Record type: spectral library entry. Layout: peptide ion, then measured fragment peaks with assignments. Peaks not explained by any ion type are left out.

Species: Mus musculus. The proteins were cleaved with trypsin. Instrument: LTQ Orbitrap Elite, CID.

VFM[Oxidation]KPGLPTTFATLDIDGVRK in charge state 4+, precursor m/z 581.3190
219.149	163	a2
247.144	157	b2
344.210	49	y6^2
394.181	52	b3
395.222	116	b7^2
443.745	47	b8^2
494.268	75	b9^2
500.274	40	y9-17^2
511.947	922	y14^3
512.281	999	y14^3 iso1
544.308	123	y10^2
556.548	45	y20^4
556.803	83	y20^4 iso1
557.052	63	y20^4 iso2
617.844	147	y11^2
643.701	80	y18^3
644.033	143	y18^3 iso1
668.368	161	y12^2
692.709	923	y19^3
695.363	51	b13-18^2
718.890	115	y13^2
719.391	116	y13^2 iso1
741.733	354	y20^3
758.410	163	y14-18^2
767.416	497	y14^2
789.432	557	b7
891.987	39	y17-18^2
900.993	70	y17^2
Chance of being right: 0.99

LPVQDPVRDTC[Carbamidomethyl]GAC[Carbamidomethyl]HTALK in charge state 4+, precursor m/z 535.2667
211.144	30	b2
440.213	53	internal PVQD
506.996	702	y18^4
507.247	999	y18^4 iso1
507.497	763	y18^4 iso2
529.256	694	y14^3
553.298	392	b5
559.756	30	y10^2
560.259	37	y10^2 iso1
567.598	31	y15^3
567.935	38	y15^3 iso1
610.286	89	y16^3
610.619	110	y16^3 iso1
626.956	39	b17^3
627.288	51	b17^3 iso1
643.308	324	y17^3
643.642	473	y17^3 iso1
664.653	65	b18^3
664.987	87	b18^3 iso1
669.831	32	b12^2
675.659	456	y18^3
675.993	655	y18^3 iso1
729.372	38	y6
736.337	32	y13-17^2
793.384	41	y14^2
850.894	41	y15^2
Chance of being right: 0.99

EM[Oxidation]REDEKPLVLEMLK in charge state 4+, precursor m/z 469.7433
243.134	27	internal LE
260.196	24	y2
260.643	22	y4^2
308.180	23	y5-18^2
317.185	419	y5^2
339.239	28	internal KPL
366.721	19	y6^2
391.237	218	y3
415.206	59	b10^3
438.307	134	internal KPLV
452.897	53	b11^3
495.913	29	b12^3
502.266	58	y4-18
520.279	629	y4
533.964	16	y13^3
544.221	17	b4-18
563.763	876	b9-18^2
572.766	23	b9^2
613.297	999	b10-18^2
615.354	20	y5-18
622.303	140	b10^2
633.363	550	y5
657.867	17	y11^2
659.244	27	b5-18
669.839	166	b11-18^2
678.846	16	b11^2
732.430	22	y6
734.356	31	b12-18^2
734.858	38	b12-17^2
788.287	188	b6-18
Chance of being right: 0.99

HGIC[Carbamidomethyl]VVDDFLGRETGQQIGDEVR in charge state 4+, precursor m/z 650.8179
344.686	22	y6^2
403.229	19	y3
408.715	31	y7^2
501.254	53	y9^2
518.257	94	y4
522.234	49	b9^2
567.271	25	b5
575.278	999	y5
578.777	112	b10^2
595.615	39	b16^3
595.951	52	b16^3 iso1
638.304	235	b17^3
666.333	21	b6
675.998	667	b18^3
676.332	916	b12-18^2
685.332	25	b12^2
688.361	150	y6
695.004	77	b19^3
695.339	142	b19^3 iso1
714.349	39	y13-17^2
722.860	156	y13^2
749.858	31	b13^2
770.886	19	y14-17^2
779.400	65	y14^2
800.383	138	b14^2
800.884	148	b14^2 iso1
809.383	54	b22^3
816.414	75	y7
828.887	33	b15^2
829.394	50	b15^2 iso1
892.921	62	b16^2
893.422	81	b16^2 iso1
896.393	39	b8
956.954	259	b17^2
967.955	37	y17^2
1001.488	19	y9
1043.458	46	b9
Chance of being right: 0.99